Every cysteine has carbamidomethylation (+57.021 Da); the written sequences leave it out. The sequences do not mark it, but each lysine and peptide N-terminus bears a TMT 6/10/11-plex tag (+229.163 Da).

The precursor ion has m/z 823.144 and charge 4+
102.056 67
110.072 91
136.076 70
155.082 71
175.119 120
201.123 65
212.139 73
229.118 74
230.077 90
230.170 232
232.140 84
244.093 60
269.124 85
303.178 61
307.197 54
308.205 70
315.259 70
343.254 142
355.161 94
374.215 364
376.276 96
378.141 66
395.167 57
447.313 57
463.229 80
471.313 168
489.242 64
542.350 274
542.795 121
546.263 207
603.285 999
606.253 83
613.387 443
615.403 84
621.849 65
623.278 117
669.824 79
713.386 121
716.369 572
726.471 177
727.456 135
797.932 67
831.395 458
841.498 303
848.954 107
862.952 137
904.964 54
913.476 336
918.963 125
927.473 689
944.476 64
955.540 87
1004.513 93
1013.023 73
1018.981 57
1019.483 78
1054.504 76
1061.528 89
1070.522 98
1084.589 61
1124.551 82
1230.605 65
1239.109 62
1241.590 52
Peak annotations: 175.119 -> y1 +R | 232.140 -> y2 +G | 303.178 -> y3 +A | 374.215 -> y4 +A | 489.242 -> y5 +D | 546.263 -> y6 +G | 603.285 -> y7 +G | 716.369 -> y8 +L | 831.395 -> y9 +D | 944.476 -> y10 +L | 343.254 -> b1 +L | 471.313 -> b2 +Q | 542.350 -> b3 +A | 613.387 -> b4 +A | 726.471 -> b5 +L | 841.498 -> b6 +D | 955.540 -> b7 +N | 1084.589 -> b8 +E | 713.386 -> b12^2+ | 862.952 -> b15^2+ +PAM | 927.473 -> b16^2+ +E | 1004.513 -> b18^2+ +PG | 1061.528 -> b19^2+ +N | 1070.522 -> y12-H3PO4 | 1241.590 -> y14-H3PO4 | 669.824 -> y15-H3PO4^2+ | 1018.981 -> y22-H3PO4^2+ | 1054.504 -> y23-H3PO4^2+ | 918.963 -> b16-NH3^2+ | 1124.551 -> b21-H3PO4^2+ | 315.259 -> a1 | 155.082 -> internal-PG | 201.123 -> internal-LD-CO | 229.118 -> internal-LD | 230.077 -> internal-DN | 244.093 -> internal-NE | 269.124 -> internal-PGN | 102.056 -> Imm-E | 230.170 -> cleaved tag | 1019.483 -> y22-H3PO4^2+ iso1
Peptide matches:
1. LQAALDNEAGGRPAMEPGNGS[+79.9663]LDLGGDAAGR (confidence 0.99)
Modifications: phosphorylation on S21
Calculated mass: 3288.5397 Da
Bond coverage: 23 of 30
Species: Rattus norvegicus
Observed mass: 3288.547 Da
Stretches of unproven order: A9-R12, P13-M15, P17-G18, G20-S21

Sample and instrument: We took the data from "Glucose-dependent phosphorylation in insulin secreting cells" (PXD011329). organism=Rattus norvegicus. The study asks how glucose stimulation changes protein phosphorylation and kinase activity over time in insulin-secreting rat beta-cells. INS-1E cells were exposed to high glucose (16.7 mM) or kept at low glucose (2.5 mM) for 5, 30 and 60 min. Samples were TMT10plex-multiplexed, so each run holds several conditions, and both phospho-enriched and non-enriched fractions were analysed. Sample details: strain: INS-1E; material: cell lysate; medium: Krebs-Ringer bicarbonate HEPES buffer; extract: TiO2 phosphopeptide-enriched; multiplexed conditions: high glucose 16.7 mM and low glucose 2.5 mM at 5, 30 and 60 min. Protein digestion was performed with trypsin. MS/MS acquired on LTQ Orbitrap Elite.